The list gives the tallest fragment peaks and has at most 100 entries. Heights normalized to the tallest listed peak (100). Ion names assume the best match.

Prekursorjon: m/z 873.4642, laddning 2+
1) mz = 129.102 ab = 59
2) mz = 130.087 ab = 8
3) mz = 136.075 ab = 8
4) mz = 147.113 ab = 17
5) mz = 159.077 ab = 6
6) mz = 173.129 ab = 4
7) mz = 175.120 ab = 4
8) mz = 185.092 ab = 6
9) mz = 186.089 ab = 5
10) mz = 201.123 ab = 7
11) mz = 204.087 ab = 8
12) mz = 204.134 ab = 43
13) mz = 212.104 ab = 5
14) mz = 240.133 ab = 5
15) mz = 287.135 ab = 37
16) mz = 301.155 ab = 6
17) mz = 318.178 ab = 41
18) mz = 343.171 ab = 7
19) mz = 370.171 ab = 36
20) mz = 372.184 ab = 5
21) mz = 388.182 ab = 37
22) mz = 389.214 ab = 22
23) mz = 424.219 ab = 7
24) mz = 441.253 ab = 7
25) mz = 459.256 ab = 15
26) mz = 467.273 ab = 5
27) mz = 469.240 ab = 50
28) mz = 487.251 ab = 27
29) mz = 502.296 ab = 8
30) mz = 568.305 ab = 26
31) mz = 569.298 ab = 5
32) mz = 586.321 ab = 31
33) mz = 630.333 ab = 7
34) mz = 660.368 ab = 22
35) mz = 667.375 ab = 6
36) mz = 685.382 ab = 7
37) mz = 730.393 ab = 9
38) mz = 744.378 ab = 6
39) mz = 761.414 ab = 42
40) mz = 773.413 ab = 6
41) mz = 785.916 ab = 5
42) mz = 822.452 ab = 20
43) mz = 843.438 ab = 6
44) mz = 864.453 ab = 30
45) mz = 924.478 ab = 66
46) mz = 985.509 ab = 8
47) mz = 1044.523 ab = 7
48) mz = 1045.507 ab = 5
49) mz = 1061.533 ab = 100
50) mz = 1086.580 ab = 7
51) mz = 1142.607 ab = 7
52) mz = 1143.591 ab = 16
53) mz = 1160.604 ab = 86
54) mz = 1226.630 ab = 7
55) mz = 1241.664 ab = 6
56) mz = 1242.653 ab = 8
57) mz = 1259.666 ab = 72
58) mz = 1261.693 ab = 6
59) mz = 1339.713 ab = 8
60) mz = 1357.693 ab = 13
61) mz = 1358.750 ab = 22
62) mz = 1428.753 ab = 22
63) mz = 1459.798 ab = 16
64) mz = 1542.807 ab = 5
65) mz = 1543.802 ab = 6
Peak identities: 147.11 -> y(1), 204.13 -> y(2), 318.18 -> y(3), 389.21 -> y(4), 502.30 -> y(5), 660.37 -> y(7), 761.41 -> y(8), 924.48 -> y(9), 1061.53 -> y(10), 1160.60 -> y(11), 1259.67 -> y(12), 630.33 -> y(12)^2, 1358.75 -> y(13), 1459.80 -> y(14), 730.39 -> y(14)^2, 159.08 -> b(2), 287.14 -> b(3), 388.18 -> b(4), 487.25 -> b(5), 586.32 -> b(6), 685.38 -> b(7), 822.45 -> b(8), 985.51 -> b(9), 1143.59 -> b(11), 1357.69 -> b(13), 1428.75 -> b(14), 1542.81 -> b(15), 129.10 -> y(1)-18, 130.09 -> y(1)-17, 301.16 -> y(3)-17, 372.18 -> y(4)-17, 744.38 -> y(8)-17, 1044.52 -> y(10)-17, 1142.61 -> y(11)-18, 1241.66 -> y(12)-18, 1242.65 -> y(12)-17, 785.92 -> y(15)-17^2, 370.17 -> b(4)-18, 469.24 -> b(5)-18, 568.31 -> b(6)-18, 569.30 -> b(6)-17, 667.38 -> b(7)-18, 1226.63 -> b(12)-18, 1339.71 -> b(13)-18, 459.26 -> a(5), 864.45 -> parent-18^2, 173.13 -> TV-28 internal, 186.09 -> GQ internal, 201.12 -> TV internal, 136.08 -> imm. Y, 1543.80 -> b(15) M+1
Plausible peptides:
1. TGQTVVVHYTGTLANGK (near certain)
Molecular formula: C76H124N22O25
Calculated mass: 1744.9108 Da
Bond coverage: 15 of 16
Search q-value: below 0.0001
Protein: peptidylprolyl isomerase (100119136, A0A7M7HDK8)
Neutral mass: 1744.914 Da
Residues whose order the peaks leave open: T1-G2

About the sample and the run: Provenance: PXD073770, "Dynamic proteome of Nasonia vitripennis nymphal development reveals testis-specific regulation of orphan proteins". The sample was taken from Nasonia vitripennis. The digesting enzyme was trypsin. Instrument used: Q Exactive HF.